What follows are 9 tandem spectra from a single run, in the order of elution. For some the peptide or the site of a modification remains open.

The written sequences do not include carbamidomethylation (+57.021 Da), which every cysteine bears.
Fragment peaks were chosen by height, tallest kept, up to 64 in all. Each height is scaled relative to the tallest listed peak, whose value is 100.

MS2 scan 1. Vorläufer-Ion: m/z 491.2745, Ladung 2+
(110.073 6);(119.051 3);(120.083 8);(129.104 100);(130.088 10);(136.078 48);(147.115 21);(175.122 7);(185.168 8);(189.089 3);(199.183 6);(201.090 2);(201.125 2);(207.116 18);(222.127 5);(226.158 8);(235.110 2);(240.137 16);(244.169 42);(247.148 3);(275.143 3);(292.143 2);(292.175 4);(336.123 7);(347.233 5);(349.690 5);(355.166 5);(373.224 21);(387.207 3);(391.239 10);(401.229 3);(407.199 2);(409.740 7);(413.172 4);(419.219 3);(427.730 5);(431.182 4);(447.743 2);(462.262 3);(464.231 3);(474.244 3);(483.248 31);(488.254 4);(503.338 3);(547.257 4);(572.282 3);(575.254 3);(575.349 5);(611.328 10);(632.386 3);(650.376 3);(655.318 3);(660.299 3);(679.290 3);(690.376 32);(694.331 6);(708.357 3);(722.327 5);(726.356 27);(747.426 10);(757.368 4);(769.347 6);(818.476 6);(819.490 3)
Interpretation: YKDLDSIK - about even, 50%; YKDIDSIK - about even, 50%
Mass alone cannot separate the I and L versions.
Assignments, assuming the first:
(110.073 6) none;(119.051 3) none;(120.083 8) none;(129.104 100) y1-18;(130.088 10) y1-17;(136.078 48) imm(Y);(147.115 21) y1;(175.122 7) none;(185.168 8) none;(189.089 3) none;(199.183 6) none;(201.090 2) none;(201.125 2) none;(207.116 18) none;(222.127 5) none;(226.158 8) none;(235.110 2) none;(240.137 16) none;(244.169 42) none;(247.148 3) none;(275.143 3) b2-17;(292.143 2) none;(292.175 4) none;(336.123 7) none;(347.233 5) y3;(349.690 5) none;(355.166 5) none;(373.224 21) none;(387.207 3) none;(391.239 10) none;(401.229 3) y7-17^2+;(407.199 2) b3;(409.740 7) y7^2+;(413.172 4) none;(419.219 3) none;(427.730 5) none;(431.182 4) internal DLDS;(447.743 2) none;(462.262 3) y4;(464.231 3) none;(474.244 3) none;(483.248 31) none;(488.254 4) none;(503.338 3) none;(547.257 4) none;(572.282 3) none;(575.254 3) none;(575.349 5) y5;(611.328 10) none;(632.386 3) none;(650.376 3) none;(655.318 3) none;(660.299 3) none;(679.290 3) none;(690.376 32) y6;(694.331 6) none;(708.357 3) none;(722.327 5) none;(726.356 27) none;(747.426 10) none;(757.368 4) none;(769.347 6) none;(818.476 6) y7;(819.490 3) none

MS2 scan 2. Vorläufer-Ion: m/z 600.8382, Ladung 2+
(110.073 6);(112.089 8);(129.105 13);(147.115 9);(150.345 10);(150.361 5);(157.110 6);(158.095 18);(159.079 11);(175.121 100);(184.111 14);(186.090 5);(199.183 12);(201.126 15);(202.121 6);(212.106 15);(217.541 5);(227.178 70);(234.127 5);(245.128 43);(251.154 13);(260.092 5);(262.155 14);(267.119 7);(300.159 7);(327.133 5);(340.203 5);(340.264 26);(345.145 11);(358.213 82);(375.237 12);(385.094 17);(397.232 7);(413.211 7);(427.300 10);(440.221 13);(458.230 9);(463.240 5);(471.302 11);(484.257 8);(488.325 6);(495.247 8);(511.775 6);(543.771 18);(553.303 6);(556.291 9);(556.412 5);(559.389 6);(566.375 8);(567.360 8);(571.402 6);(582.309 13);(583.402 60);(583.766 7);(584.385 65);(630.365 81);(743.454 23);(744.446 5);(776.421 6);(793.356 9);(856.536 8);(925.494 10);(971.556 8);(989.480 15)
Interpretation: GTADLLPGNSKK - highly likely, 90%
Mass error: +9.0 ppm
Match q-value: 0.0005
Protein match: Histidine--tRNA ligase (hisS, A0AAW8RCM8)
Assignments:
(110.073 6) none;(112.089 8) none;(129.105 13) y1-18;(147.115 9) y1;(150.345 10) none;(150.361 5) none;(157.110 6) none;(158.095 18) none;(159.079 11) b2;(175.121 100) none;(184.111 14) none;(186.090 5) none;(199.183 12) none;(201.126 15) none;(202.121 6) a3;(212.106 15) b3-18;(217.541 5) none;(227.178 70) none;(234.127 5) none;(245.128 43) none;(251.154 13) none;(260.092 5) none;(262.155 14) none;(267.119 7) none;(300.159 7) none;(327.133 5) b4-18;(340.203 5) none;(340.264 26) none;(345.145 11) b4;(358.213 82) none;(375.237 12) none;(385.094 17) none;(397.232 7) none;(413.211 7) none;(427.300 10) none;(440.221 13) b5-18;(458.230 9) b5;(463.240 5) none;(471.302 11) none;(484.257 8) none;(488.325 6) none;(495.247 8) none;(511.775 6) none;(543.771 18) none;(553.303 6) b6-18;(556.291 9) none;(556.412 5) none;(559.389 6) none;(566.375 8) none;(567.360 8) none;(571.402 6) none;(582.309 13) none;(583.402 60) none;(583.766 7) none;(584.385 65) none;(630.365 81) y6;(743.454 23) y7;(744.446 5) none;(776.421 6) none;(793.356 9) none;(856.536 8) y8;(925.494 10) none;(971.556 8) y9;(989.480 15) none

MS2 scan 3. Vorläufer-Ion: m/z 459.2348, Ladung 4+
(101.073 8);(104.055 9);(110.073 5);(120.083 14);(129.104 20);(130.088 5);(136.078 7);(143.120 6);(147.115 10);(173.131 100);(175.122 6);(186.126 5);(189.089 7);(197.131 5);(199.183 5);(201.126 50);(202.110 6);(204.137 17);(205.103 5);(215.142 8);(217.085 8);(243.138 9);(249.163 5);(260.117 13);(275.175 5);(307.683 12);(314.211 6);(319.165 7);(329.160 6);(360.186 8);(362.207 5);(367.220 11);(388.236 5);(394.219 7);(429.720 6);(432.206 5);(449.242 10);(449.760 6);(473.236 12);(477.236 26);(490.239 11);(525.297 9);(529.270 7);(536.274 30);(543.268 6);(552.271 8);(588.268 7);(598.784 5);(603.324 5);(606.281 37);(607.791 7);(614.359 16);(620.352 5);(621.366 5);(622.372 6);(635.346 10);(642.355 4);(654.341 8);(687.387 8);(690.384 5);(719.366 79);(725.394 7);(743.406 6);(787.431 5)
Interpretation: KMTELQGTSGFEHNVR - highly likely, 90%
Mass error: +14.2 ppm
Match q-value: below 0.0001
Protein match: Glutamyl aminopeptidase (pepA, A0AAW8R9U3)
Assignments:
(101.073 8) imm(Q);(104.055 9) imm(M);(110.073 5) imm(H);(120.083 14) imm(F);(129.104 20) none;(130.088 5) none;(136.078 7) none;(143.120 6) none;(147.115 10) none;(173.131 100) none;(175.122 6) y1;(186.126 5) none;(189.089 7) none;(197.131 5) none;(199.183 5) none;(201.126 50) none;(202.110 6) none;(204.137 17) none;(205.103 5) none;(215.142 8) none;(217.085 8) none;(243.138 9) none;(249.163 5) none;(260.117 13) none;(275.175 5) none;(307.683 12) none;(314.211 6) none;(319.165 7) none;(329.160 6) none;(360.186 8) none;(362.207 5) none;(367.220 11) none;(388.236 5) y3;(394.219 7) none;(429.720 6) y7^2+;(432.206 5) none;(449.242 10) none;(449.760 6) none;(473.236 12) y8^2+;(477.236 26) none;(490.239 11) b4;(525.297 9) y4;(529.270 7) none;(536.274 30) none;(543.268 6) y10-18^2+;(552.271 8) y10^2+;(588.268 7) none;(598.784 5) none;(603.324 5) b5;(606.281 37) none;(607.791 7) y11-17^2+;(614.359 16) none;(620.352 5) none;(621.366 5) none;(622.372 6) none;(635.346 10) none;(642.355 4) none;(654.341 8) y5;(687.387 8) none;(690.384 5) none;(719.366 79) none;(725.394 7) none;(743.406 6) none;(787.431 5) none
Likely interfering peptide: GKLDDLTVSSSAGK, charge 3, m/z 459.92; its peaks: y1 147.115, b2 186.126, y2 204.137, y3 275.175, y4 362.207, y5 449.242, b5 529.270, y6 536.274, y7 635.346, b6 642.355, b7 743.406

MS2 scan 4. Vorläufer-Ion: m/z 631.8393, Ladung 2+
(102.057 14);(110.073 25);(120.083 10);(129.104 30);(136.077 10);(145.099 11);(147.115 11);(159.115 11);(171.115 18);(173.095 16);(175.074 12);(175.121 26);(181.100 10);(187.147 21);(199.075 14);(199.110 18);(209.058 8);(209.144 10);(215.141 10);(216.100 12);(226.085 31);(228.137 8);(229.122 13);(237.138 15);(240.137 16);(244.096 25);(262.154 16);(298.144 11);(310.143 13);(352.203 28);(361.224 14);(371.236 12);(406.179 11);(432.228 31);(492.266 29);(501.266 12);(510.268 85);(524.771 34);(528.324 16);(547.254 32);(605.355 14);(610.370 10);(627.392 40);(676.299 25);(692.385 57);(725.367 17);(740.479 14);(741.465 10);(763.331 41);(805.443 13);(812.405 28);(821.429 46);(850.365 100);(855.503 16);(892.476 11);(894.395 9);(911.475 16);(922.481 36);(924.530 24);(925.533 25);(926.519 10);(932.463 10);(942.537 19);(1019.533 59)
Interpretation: TIHVSPGNYFK - almost certain, 99%
Mass error: +14.7 ppm
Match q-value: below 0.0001
Assignments:
(102.057 14) none;(110.073 25) imm(H);(120.083 10) imm(F);(129.104 30) y1-18;(136.077 10) imm(Y);(145.099 11) none;(147.115 11) y1;(159.115 11) none;(171.115 18) none;(173.095 16) none;(175.074 12) none;(175.121 26) none;(181.100 10) none;(187.147 21) a2;(199.075 14) none;(199.110 18) none;(209.058 8) none;(209.144 10) none;(215.141 10) b2;(216.100 12) none;(226.085 31) none;(228.137 8) none;(229.122 13) none;(237.138 15) none;(240.137 16) none;(244.096 25) none;(262.154 16) none;(298.144 11) none;(310.143 13) none;(352.203 28) b3;(361.224 14) none;(371.236 12) none;(406.179 11) none;(432.228 31) none;(492.266 29) none;(501.266 12) none;(510.268 85) none;(524.771 34) y9^2+;(528.324 16) none;(547.254 32) none;(605.355 14) none;(610.370 10) none;(627.392 40) none;(676.299 25) none;(692.385 57) b7;(725.367 17) y6;(740.479 14) none;(741.465 10) none;(763.331 41) none;(805.443 13) none;(812.405 28) y7;(821.429 46) none;(850.365 100) none;(855.503 16) none;(892.476 11) none;(894.395 9) none;(911.475 16) y8;(922.481 36) none;(924.530 24) none;(925.533 25) none;(926.519 10) none;(932.463 10) none;(942.537 19) none;(1019.533 59) none
Likely interfering peptide: KALNTVIDSVSSEDQER, charge 3, m/z 630.99; its peaks: y1 175.121, y3 432.228, b5 528.324, y4 547.254, b6 627.392, y5 676.299, b7 740.479, y6 763.331, y7 850.365, b8 855.503, b9 942.537

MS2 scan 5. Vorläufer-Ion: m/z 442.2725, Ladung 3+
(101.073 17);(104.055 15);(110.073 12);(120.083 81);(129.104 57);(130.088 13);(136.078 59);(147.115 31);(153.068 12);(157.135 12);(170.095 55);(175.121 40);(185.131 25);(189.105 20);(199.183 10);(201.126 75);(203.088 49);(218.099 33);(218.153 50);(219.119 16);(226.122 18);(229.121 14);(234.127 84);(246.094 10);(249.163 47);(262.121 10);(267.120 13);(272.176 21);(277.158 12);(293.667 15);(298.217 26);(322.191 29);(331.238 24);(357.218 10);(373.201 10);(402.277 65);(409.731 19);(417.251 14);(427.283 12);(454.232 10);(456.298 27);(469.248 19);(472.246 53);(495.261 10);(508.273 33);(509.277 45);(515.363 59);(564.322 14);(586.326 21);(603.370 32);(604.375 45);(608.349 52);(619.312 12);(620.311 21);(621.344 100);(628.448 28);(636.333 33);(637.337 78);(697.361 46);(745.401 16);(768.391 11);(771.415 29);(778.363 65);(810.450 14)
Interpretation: DLKDPQIIAIAK - almost certain, 99%
Mass error: +14.7 ppm
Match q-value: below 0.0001
Protein match: Ribonuclease HIII (rnhC, A0AAW8RFX8)
Assignments:
(101.073 17) imm(Q);(104.055 15) none;(110.073 12) none;(120.083 81) none;(129.104 57) y1-18;(130.088 13) y1-17;(136.078 59) none;(147.115 31) y1;(153.068 12) none;(157.135 12) none;(170.095 55) none;(175.121 40) none;(185.131 25) none;(189.105 20) none;(199.183 10) none;(201.126 75) a2;(203.088 49) none;(218.099 33) none;(218.153 50) y2;(219.119 16) none;(226.122 18) none;(229.121 14) b2;(234.127 84) none;(246.094 10) none;(249.163 47) none;(262.121 10) none;(267.120 13) none;(272.176 21) none;(277.158 12) none;(293.667 15) none;(298.217 26) internal IIA;(322.191 29) none;(331.238 24) y3;(357.218 10) b3;(373.201 10) none;(402.277 65) y4;(409.731 19) none;(417.251 14) none;(427.283 12) y8^2+;(454.232 10) b4-18;(456.298 27) none;(469.248 19) internal KDPQ;(472.246 53) b4;(495.261 10) none;(508.273 33) none;(509.277 45) none;(515.363 59) y5;(564.322 14) none;(586.326 21) none;(603.370 32) none;(604.375 45) none;(608.349 52) none;(619.312 12) none;(620.311 21) none;(621.344 100) none;(628.448 28) y6;(636.333 33) none;(637.337 78) none;(697.361 46) b6;(745.401 16) none;(768.391 11) none;(771.415 29) none;(778.363 65) none;(810.450 14) b7

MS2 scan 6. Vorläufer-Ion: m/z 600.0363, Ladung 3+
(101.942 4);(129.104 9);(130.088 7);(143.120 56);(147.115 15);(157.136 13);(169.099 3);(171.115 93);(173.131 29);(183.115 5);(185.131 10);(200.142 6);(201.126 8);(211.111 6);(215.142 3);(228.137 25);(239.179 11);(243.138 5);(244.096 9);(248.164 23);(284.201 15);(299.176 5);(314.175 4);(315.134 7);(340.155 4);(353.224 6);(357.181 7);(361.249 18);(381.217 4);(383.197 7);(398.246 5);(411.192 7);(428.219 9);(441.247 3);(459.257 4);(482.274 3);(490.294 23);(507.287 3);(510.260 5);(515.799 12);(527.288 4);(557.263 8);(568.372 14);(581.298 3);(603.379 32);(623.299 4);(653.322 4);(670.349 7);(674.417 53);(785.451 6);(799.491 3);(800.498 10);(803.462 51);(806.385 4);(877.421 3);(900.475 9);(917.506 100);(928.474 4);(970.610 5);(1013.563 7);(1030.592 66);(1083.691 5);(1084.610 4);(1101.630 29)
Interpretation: TVTTGAAIIAVPVKDTIK - highly likely, 90%
Mass error: +14.4 ppm
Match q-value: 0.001
Protein match: 2-C-methyl-D-erythritol 4-phosphate cytidylyltransferase (ispD, A0A7Z8CZU1)
Assignments:
(101.942 4) none;(129.104 9) y1-18;(130.088 7) y1-17;(143.120 56) none;(147.115 15) y1;(157.136 13) none;(169.099 3) none;(171.115 93) none;(173.131 29) a2;(183.115 5) b2-18;(185.131 10) none;(200.142 6) none;(201.126 8) b2;(211.111 6) none;(215.142 3) none;(228.137 25) none;(239.179 11) none;(243.138 5) none;(244.096 9) none;(248.164 23) none;(284.201 15) none;(299.176 5) none;(314.175 4) none;(315.134 7) none;(340.155 4) none;(353.224 6) none;(357.181 7) none;(361.249 18) y3;(381.217 4) none;(383.197 7) none;(398.246 5) none;(411.192 7) none;(428.219 9) none;(441.247 3) none;(459.257 4) none;(482.274 3) none;(490.294 23) none;(507.287 3) none;(510.260 5) none;(515.799 12) none;(527.288 4) none;(557.263 8) none;(568.372 14) none;(581.298 3) none;(603.379 32) none;(623.299 4) none;(653.322 4) none;(670.349 7) none;(674.417 53) none;(785.451 6) none;(799.491 3) y16^2+;(800.498 10) y7;(803.462 51) none;(806.385 4) none;(877.421 3) none;(900.475 9) none;(917.506 100) none;(928.474 4) none;(970.610 5) y9;(1013.563 7) none;(1030.592 66) none;(1083.691 5) y10;(1084.610 4) none;(1101.630 29) none
Likely interfering peptide: VALNEALEITK, charge 2, m/z 600.85; its peaks: b2 171.115, y2 248.164, b3 284.201, b4 398.246, y4 490.294, b5 527.288, y5 603.379, y6 674.417, y7 803.462, y8 917.506, y9 1030.592, y10 1101.630

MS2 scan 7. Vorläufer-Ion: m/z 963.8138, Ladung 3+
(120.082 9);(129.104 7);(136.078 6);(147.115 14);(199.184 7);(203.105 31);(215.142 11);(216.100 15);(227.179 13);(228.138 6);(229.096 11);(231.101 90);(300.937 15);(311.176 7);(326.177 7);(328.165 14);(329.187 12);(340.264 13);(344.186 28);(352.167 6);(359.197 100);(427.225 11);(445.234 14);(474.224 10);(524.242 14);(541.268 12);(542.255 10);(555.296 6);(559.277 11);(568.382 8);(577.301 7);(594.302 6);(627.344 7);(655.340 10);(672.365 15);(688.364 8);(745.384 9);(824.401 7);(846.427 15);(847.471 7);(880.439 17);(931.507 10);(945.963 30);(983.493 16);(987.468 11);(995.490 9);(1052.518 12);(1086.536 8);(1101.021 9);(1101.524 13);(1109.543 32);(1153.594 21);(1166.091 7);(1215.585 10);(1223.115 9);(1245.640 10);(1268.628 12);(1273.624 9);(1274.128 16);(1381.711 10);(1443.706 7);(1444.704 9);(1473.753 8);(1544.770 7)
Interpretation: TELTNINNVMSQYLDGLHTGTLDPDK - almost certain, 99%
Mass error: +11.5 ppm
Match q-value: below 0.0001
Assignments:
(120.082 9) none;(129.104 7) y1-18;(136.078 6) imm(Y);(147.115 14) y1;(199.184 7) none;(203.105 31) a2;(215.142 11) internal LT;(216.100 15) internal TN;(227.179 13) none;(228.138 6) internal NI;(229.096 11) internal NN;(231.101 90) b2;(300.937 15) none;(311.176 7) internal LTN-18;(326.177 7) b3-18;(328.165 14) internal NNV;(329.187 12) internal LTN;(340.264 13) none;(344.186 28) b3;(352.167 6) none;(359.197 100) y3;(427.225 11) b4-18;(445.234 14) b4;(474.224 10) y4;(524.242 14) none;(541.268 12) b5-18;(542.255 10) b5-17;(555.296 6) none;(559.277 11) b5;(568.382 8) none;(577.301 7) y11^2+;(594.302 6) none;(627.344 7) none;(655.340 10) b6-17;(672.365 15) b6;(688.364 8) y6;(745.384 9) y7;(824.401 7) none;(846.427 15) y8;(847.471 7) none;(880.439 17) y16^2+;(931.507 10) none;(945.963 30) y17^2+;(983.493 16) y9;(987.468 11) none;(995.490 9) y18^2+;(1052.518 12) y19^2+;(1086.536 8) none;(1101.021 9) y20-17^2+;(1101.524 13) b20^2+;(1109.543 32) y20^2+;(1153.594 21) y11;(1166.091 7) y21^2+;(1215.585 10) none;(1223.115 9) y22^2+;(1245.640 10) none;(1268.628 12) y12;(1273.624 9) y23^2+;(1274.128 16) y23^2+ iso1;(1381.711 10) y13;(1443.706 7) none;(1444.704 9) none;(1473.753 8) none;(1544.770 7) y14

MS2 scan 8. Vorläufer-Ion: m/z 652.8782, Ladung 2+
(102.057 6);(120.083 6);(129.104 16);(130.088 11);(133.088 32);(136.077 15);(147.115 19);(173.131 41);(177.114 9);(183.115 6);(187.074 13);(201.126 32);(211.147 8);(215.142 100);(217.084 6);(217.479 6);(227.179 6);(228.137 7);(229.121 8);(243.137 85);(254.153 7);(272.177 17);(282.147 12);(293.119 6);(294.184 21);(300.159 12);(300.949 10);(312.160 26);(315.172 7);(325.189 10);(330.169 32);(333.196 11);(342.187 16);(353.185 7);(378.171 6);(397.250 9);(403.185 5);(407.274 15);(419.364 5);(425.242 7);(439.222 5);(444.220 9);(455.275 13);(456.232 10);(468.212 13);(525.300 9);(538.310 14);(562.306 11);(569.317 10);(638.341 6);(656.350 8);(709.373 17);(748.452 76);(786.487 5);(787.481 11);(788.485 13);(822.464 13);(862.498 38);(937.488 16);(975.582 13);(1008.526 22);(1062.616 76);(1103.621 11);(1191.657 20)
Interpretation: IESLNPLMIFK - almost certain, 99%
Mass error: +16.0 ppm
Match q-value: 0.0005
Assignments:
(102.057 6) imm(E);(120.083 6) imm(F);(129.104 16) y1-18;(130.088 11) y1-17;(133.088 32) none;(136.077 15) none;(147.115 19) y1;(173.131 41) internal SL-28;(177.114 9) none;(183.115 6) internal SL-18;(187.074 13) none;(201.126 32) internal SL;(211.147 8) internal PL;(215.142 100) a2;(217.084 6) internal ES;(217.479 6) none;(227.179 6) none;(228.137 7) internal LN;(229.121 8) none;(243.137 85) b2;(254.153 7) none;(272.177 17) none;(282.147 12) none;(293.119 6) none;(294.184 21) y2;(300.159 12) none;(300.949 10) none;(312.160 26) b3-18;(315.172 7) internal SLN;(325.189 10) internal LNP;(330.169 32) b3;(333.196 11) none;(342.187 16) internal PLM;(353.185 7) none;(378.171 6) none;(397.250 9) none;(403.185 5) none;(407.274 15) y3;(419.364 5) none;(425.242 7) b4-18;(439.222 5) none;(444.220 9) none;(455.275 13) internal PLMI;(456.232 10) internal NPLM;(468.212 13) none;(525.300 9) none;(538.310 14) y4;(562.306 11) none;(569.317 10) none;(638.341 6) none;(656.350 8) none;(709.373 17) none;(748.452 76) y6;(786.487 5) none;(787.481 11) none;(788.485 13) none;(822.464 13) none;(862.498 38) y7;(937.488 16) none;(975.582 13) y8;(1008.526 22) none;(1062.616 76) y9;(1103.621 11) none;(1191.657 20) y10

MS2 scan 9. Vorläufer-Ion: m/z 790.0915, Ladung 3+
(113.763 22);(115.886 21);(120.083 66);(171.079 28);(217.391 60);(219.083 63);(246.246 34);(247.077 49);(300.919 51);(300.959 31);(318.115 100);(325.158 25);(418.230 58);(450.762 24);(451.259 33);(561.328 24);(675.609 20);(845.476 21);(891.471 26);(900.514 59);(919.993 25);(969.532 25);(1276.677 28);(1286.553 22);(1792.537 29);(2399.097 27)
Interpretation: DMAIVAQHLLNDFPEIIETAK - highly likely, 90%
Mass error: +16.1 ppm
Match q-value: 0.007
Protein match: serine-type D-Ala-D-Ala carboxypeptidase (CKN69_02330, A0A2R8A463)
Assignments:
(113.763 22) none;(115.886 21) none;(120.083 66) imm(F);(171.079 28) none;(217.391 60) none;(219.083 63) a2;(246.246 34) none;(247.077 49) b2;(300.919 51) none;(300.959 31) none;(318.115 100) b3;(325.158 25) none;(418.230 58) none;(450.762 24) y8^2+;(451.259 33) none;(561.328 24) y5;(675.609 20) none;(845.476 21) none;(891.471 26) none;(900.514 59) y8;(919.993 25) y16^2+;(969.532 25) y17^2+;(1276.677 28) none;(1286.553 22) none;(1792.537 29) none;(2399.097 27) none

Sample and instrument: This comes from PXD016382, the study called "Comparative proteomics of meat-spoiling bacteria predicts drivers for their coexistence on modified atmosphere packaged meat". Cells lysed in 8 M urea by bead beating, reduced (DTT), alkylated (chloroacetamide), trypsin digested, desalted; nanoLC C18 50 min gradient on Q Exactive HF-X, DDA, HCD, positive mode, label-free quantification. Recorded for this sample: material: bacterial cells; medium: meat simulation medium; time: exponential growth phase. The digesting enzyme was trypsin. Acquired on Q Exactive HF-X with HCD.